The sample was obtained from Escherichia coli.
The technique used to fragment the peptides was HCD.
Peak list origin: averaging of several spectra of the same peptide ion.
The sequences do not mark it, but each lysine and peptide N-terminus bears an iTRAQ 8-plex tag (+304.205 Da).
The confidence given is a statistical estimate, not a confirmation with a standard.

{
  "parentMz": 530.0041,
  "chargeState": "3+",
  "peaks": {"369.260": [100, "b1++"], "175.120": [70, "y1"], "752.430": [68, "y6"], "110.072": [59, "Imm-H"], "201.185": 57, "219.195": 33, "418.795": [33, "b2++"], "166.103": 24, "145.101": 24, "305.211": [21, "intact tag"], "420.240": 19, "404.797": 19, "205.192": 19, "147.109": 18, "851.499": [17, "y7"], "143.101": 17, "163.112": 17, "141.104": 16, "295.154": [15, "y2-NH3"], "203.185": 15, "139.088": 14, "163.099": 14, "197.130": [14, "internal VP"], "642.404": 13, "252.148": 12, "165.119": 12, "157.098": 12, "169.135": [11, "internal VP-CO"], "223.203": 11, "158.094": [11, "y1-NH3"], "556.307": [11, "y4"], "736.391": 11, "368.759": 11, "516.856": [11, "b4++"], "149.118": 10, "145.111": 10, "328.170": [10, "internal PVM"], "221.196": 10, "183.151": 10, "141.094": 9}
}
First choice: KVPVMIHR
Conf.: firm, 99%
Monoisotopic mass: 1586.9904 Da
Intensity explained: 51%
Protein's organism: Escherichia coli
Residues the ladder does not order: P3-V4, M5-H7